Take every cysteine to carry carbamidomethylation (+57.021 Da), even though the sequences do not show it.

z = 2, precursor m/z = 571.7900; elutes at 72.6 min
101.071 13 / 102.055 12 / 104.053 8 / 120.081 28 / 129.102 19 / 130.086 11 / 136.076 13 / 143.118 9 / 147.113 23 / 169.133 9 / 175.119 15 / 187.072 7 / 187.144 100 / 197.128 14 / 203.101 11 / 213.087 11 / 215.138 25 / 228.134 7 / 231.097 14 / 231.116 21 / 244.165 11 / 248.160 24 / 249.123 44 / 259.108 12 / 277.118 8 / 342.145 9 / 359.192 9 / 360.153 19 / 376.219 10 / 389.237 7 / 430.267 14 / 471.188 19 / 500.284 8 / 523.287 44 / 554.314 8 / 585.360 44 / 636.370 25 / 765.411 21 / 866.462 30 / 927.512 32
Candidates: {"EFTEIFQTK": "99%"}
Theoretical neutral mass: 1141.5655 Da; Share of listed intensity explained: 51%; Cleavages seen: 7 of 8; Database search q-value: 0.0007; Observed mass: 1141.565 Da
Ions assigned: y1 147.113, y2 248.160, y3 376.219, y4 523.287, y5 636.370, y6 765.411, y7 866.462, b2 277.118, y1-H2O 129.102, y1-NH3 130.086, y3-NH3 359.192, b2-H2O 259.108, b3-H2O 360.153, a1 102.055, a2 249.123, internal TE-CO 203.101, internal TE-H2O 213.087, internal TE 231.097, imm(Q) 101.071, imm(F) 120.081

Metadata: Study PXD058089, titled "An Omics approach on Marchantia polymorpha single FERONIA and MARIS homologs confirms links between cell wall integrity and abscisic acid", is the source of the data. Species sampled: Marchantia polymorpha. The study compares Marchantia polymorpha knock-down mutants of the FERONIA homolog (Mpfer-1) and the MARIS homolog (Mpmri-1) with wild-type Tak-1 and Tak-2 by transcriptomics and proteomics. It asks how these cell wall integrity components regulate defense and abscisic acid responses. Sample conditions: run type: fraction series; material: thallus with rhizoids; pooled conditions: Tak-1, Tak-2, Mpfer-1, Mpmri-1; extract: strong cation exchange fractionation; fraction: SCX fraction 5. Enzymatic digestion was performed using trypsin. MS instrument: Q Exactive Plus | fragmentation: HCD.